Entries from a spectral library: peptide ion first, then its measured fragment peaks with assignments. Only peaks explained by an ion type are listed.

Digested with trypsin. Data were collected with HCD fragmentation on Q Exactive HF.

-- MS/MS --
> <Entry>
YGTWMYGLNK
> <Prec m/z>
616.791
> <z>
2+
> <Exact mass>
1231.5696
Peak m/z	intensity	annotation
129.102	65	y1-18
130.086	23	y1-17
136.076	100	immonium Y
147.113	45	y1
159.092	33	immonium W
221.092	16	b2
261.157	17	y2
431.262	12	y4
594.327	16	y5
725.365	17	y6
Assignment confidence: 0.99

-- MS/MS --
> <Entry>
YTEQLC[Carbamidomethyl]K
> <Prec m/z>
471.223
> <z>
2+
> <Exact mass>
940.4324
Peak m/z	intensity	annotation
129.102	12	y1-18
130.086	4	y1-17
133.043	4	immonium C(cam)
136.075	100	immonium Y
147.113	7	y1
231.098	2	internal TE
237.123	14	a2
240.099	2	internal EQ-18
247.108	3	b2-18
258.109	3	internal EQ
265.117	3	b2
274.120	3	internal LC[Carbamidomethyl]
289.133	2	y2-18
307.144	15	y2
359.158	3	internal TEQ
420.227	6	y3
531.258	3	y4-17
548.285	3	y4
659.315	2	y5-18
677.329	6	y5
778.377	8	y6
Assignment confidence: 0.99